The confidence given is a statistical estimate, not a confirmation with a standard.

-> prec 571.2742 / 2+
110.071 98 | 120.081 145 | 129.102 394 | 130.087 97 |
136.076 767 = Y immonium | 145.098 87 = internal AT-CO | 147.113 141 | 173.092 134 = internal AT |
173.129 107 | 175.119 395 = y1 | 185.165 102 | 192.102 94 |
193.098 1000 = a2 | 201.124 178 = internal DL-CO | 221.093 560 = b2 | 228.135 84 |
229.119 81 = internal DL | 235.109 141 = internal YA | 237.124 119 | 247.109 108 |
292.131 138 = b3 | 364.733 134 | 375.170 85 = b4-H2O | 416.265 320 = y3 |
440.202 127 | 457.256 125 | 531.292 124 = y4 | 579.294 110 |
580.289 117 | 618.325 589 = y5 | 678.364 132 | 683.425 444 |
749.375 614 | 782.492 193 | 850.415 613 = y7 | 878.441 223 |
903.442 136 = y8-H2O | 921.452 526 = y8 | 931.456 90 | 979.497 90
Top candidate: GYATMSDLQR (90%)
PTMs: none | Theoretical neutral mass: 1140.5234 Da | Mass error: +9.2 ppm | Residues whose order the peaks leave open: G1-Y2, T4-M5, L8-Q9

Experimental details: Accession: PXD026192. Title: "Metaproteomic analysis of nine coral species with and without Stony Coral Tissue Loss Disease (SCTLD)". Sample conditions: organism: Pseudodiploria clivosa; material: coral nubbin (tissue with skeleton). The digest was prepared with trypsin. Data acquired on Orbitrap Fusion Lumos.